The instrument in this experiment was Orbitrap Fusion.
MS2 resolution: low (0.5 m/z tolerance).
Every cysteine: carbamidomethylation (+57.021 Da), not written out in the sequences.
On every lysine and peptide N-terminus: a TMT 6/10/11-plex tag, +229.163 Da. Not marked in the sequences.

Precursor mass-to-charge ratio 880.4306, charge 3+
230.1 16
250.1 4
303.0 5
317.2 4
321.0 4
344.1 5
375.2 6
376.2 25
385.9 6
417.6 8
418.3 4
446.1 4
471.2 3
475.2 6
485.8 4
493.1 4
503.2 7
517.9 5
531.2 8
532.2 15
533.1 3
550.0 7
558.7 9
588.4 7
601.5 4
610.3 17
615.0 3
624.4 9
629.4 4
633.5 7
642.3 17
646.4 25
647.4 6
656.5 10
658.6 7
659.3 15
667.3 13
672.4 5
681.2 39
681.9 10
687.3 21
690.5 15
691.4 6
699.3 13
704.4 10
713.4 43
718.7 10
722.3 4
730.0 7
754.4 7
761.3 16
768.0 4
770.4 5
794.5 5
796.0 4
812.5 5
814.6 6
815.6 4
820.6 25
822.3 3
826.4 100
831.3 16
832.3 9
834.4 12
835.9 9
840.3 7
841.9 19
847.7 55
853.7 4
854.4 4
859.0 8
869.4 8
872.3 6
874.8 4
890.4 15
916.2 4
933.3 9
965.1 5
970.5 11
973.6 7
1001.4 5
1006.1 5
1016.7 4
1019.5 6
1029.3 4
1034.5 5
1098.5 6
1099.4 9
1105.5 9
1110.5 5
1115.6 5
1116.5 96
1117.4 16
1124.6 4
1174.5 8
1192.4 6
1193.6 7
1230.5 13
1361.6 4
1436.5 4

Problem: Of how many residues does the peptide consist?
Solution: It has 20 residues.

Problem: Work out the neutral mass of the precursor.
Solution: Taking the proton mass 1.00728 off the m/z and then multiplying by 3 gives 2638.270 Da.

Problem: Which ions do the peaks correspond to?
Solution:
- y1 +K, 376.2
- y2 +V, 475.2
- y3 +G, 532.2
- y4 +N, 646.4
- y5 +D, 761.3
- y6 +E, 890.4
- y7 +E, 1019.5
- y8 +P, 1116.5
- y8²⁺, 558.7
- y9 +N, 1230.5
- y11²⁺ +S[Phospho]H, 768.0
- b1 +S, 317.2
- b2 +T, 418.3
- b3 +I, 531.2
- b5 +GV, 687.3
- b6 +M[Oxidation], 834.4
- b7 +V, 933.3
- b8 +T, 1034.5
- b9 +A, 1105.5
- y7-H2O, 1001.4
- y8-H2O, 1098.5
- y8-NH3, 1099.4
- y11-H3PO4²⁺, 718.7
- y12-H3PO4²⁺, 754.4
- b10-H3PO4, 1174.5
- b11-H3PO4²⁺, 656.5
- b12-H3PO4²⁺, 713.4
- b14-H3PO4²⁺, 826.4
- a5, 659.3
- precursor-H3PO4³⁺, 847.7
- y3 isotope, 533.1
- y4 isotope, 647.4
- y8 isotope, 1117.4

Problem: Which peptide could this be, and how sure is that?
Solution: STIGVM[Oxidation]VTAS[Phospho]HNPEEDNGVK - 99%

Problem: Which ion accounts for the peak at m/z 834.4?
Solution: m/z: 834.4 | Ion: b6 | Description: the first 6 residues (STIGVM), charge 1+

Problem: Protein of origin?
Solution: Phosphoacetylglucosamine mutase (PGM3, O95394), residues 55 to 74.

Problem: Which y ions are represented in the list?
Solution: y1, y2, y3, y4, y5, y6, y7, y8, y9 and y11.

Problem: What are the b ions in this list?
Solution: b1, b2, b3, b5, b6, b7, b8 and b9.